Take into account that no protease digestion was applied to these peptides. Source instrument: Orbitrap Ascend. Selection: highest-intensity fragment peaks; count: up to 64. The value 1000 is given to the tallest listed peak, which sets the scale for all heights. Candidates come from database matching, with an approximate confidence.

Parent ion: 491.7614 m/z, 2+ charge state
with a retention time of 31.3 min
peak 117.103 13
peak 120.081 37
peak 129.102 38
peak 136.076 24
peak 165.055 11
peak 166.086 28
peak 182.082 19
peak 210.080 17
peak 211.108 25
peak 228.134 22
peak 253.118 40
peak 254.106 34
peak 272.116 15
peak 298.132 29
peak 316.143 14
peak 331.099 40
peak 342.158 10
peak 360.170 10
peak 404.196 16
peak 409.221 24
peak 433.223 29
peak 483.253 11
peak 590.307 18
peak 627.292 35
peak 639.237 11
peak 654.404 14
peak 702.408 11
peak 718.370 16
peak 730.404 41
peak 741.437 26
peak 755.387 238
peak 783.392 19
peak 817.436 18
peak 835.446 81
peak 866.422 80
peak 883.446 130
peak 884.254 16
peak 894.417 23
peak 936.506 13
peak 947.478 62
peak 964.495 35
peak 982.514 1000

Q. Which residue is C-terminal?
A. Phenylalanine, i.e. F.

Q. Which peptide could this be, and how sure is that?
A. VQKRSMSF
Confidence in the match: 99%

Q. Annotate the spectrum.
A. p 982.514; y(6) 755.387; y(7) 883.446; y(7)-17 866.422; b(6) 730.404; y(2) 253.118; imm F 120.081; y(5) 627.292; y(7)-18(2+) 433.223; y(1) 166.086; b(2)-17 211.108; b(7)(2+) 409.221; b(2) 228.134; b(7) 817.436; a(6) 702.408

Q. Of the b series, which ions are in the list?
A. b2, b6 and b7.